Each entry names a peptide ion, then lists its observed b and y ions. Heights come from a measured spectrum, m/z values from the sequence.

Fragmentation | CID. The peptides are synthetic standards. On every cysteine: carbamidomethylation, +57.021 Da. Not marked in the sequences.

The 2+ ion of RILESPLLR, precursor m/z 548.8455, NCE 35
[585.372, 100%] y5
[922.572, 100%] b8
[809.488, 91%] b7
[512.319, 88%] b4
[940.583, 71%] y8
[827.499, 50%] y7
[175.119, 32%] y1
[599.351, 32%] b5
[498.340, 18%] y4
[714.414, 15%] y6
[383.277, 12%] b3
[461.790, 9%] b8^2+
[696.404, 9%] b6
[270.192, 6%] b2
[288.203, 6%] y2
[348.706, 6%] b6^2+
[401.287, 6%] y3
[405.248, 3%] b7^2+

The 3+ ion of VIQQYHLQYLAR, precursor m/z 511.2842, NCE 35
[660.346, 100%] y10^2+
[441.745, 58%] b7^2+
[716.888, 24%] y11^2+
[532.288, 15%] y8^2+
[450.756, 12%] y7^2+
[522.303, 9%] y4
[632.340, 9%] b5
[469.277, 3%] b4

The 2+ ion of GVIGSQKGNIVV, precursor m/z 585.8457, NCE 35
[527.306, 100%] b11^2+
[954.537, 60%] b10
[477.772, 58%] b10^2+
[507.801, 40%] y10^2+
[557.335, 25%] y11^2+
[217.155, 19%] y2
[901.510, 18%] y9
[841.453, 8%] b9
[542.293, 7%] b6
[844.489, 7%] y8
[327.203, 5%] b4
[451.259, 5%] y9^2+
[501.303, 5%] y5
[270.181, 4%] b3
[421.230, 4%] b9^2+
[670.388, 4%] b7
[414.235, 3%] b5
[629.398, 3%] y6
[757.457, 3%] y7
[330.239, 2%] y3
[422.748, 2%] y8^2+
[727.410, 2%] b8
[1014.594, 2%] y10
[1053.605, 2%] b11
[379.232, 1%] y7^2+
[444.282, 1%] y4

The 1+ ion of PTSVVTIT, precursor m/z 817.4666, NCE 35
[698.408, 100%] b7
[484.277, 53%] b5
[585.324, 47%] b6
[385.208, 17%] b4
[433.266, 3%] y4

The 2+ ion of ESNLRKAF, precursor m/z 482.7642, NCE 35
[400.225, 100%] b7^2+
[374.727, 62%] y6^2+
[748.446, 27%] y6
[728.405, 23%] b6
[217.082, 14%] b2
[365.218, 12%] y3
[521.319, 12%] y4
[166.086, 11%] y1
[600.310, 10%] b5
[634.404, 10%] y5
[237.123, 9%] y2
[799.442, 7%] b7
[331.125, 4%] b3
[444.209, 4%] b4

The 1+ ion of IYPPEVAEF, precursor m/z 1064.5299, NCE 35
[788.383, 100%] y7
[899.451, 10%] b8
[699.371, 5%] b6
[770.408, 5%] b7
[691.330, 1%] y6

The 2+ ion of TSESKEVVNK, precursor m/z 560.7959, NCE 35
[860.436, 100%] b8
[459.293, 75%] y4
[510.272, 70%] y9^2+
[803.462, 65%] y7
[466.756, 60%] y8^2+
[974.479, 55%] b9
[588.335, 45%] y5
[662.299, 35%] b6
[761.368, 35%] b7
[533.257, 30%] b5
[932.505, 30%] y8
[487.743, 25%] b9^2+
[261.156, 20%] y2
[358.719, 20%] y6^2+
[360.224, 20%] y3
[402.235, 20%] y7^2+
[430.722, 20%] b8^2+
[405.162, 15%] b4
[716.430, 15%] y6
[189.087, 10%] b2
[318.130, 10%] b3
[381.187, 10%] b7^2+

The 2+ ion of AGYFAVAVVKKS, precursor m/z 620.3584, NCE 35
[567.837, 100%] b11^2+
[801.519, 29%] y8
[730.482, 25%] y7
[510.235, 23%] b5
[556.329, 20%] y10^2+
[878.477, 19%] b9
[631.414, 18%] y6
[779.409, 18%] b8
[584.840, 15%] y11^2+
[680.340, 15%] b7
[948.588, 14%] y9
[461.308, 13%] y4
[560.377, 13%] y5
[474.797, 12%] y9^2+
[439.198, 10%] b4
[609.303, 10%] b6
[234.145, 9%] y2
[362.240, 9%] y3
[292.129, 8%] b3
[401.263, 8%] y8^2+
[1006.572, 5%] b10
[503.790, 4%] b10^2+
[365.745, 2%] y7^2+
[316.211, 1%] y6^2+
[1134.667, 1%] b11

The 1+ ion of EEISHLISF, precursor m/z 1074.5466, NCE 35
[822.436, 100%] b7
[709.352, 72%] b6
[909.468, 38%] b8
[596.267, 15%] b5
[703.377, 5%] y6
[616.345, 4%] y5
[816.461, 4%] y7
[945.504, 1%] y8

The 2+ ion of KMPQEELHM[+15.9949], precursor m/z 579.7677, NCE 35
[899.393, 100%] y7
[450.200, 58%] y7^2+
[515.720, 34%] y8^2+
[497.245, 20%] b8^2+
[1030.433, 17%] y8
[856.423, 14%] b7
[993.482, 14%] b8
[416.196, 12%] y3
[260.143, 11%] b2
[743.339, 10%] b6
[674.281, 9%] y5
[303.112, 8%] y2
[545.239, 7%] y4
[614.297, 5%] b5
[428.715, 4%] b7^2+
[485.254, 4%] b4
[802.340, 4%] y6
[243.131, 3%] b4^2+
[401.674, 3%] y6^2+
[166.053, 2%] y1
[357.195, 2%] b3
[372.173, 1%] b6^2+

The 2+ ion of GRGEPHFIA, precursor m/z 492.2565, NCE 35
[391.191, 100%] b7^2+
[447.733, 100%] b8^2+
[317.656, 21%] b6^2+
[400.194, 17%] b4
[634.306, 14%] b6
[584.319, 10%] y5
[781.374, 5%] b7
[203.139, 2%] y2
[350.207, 2%] y3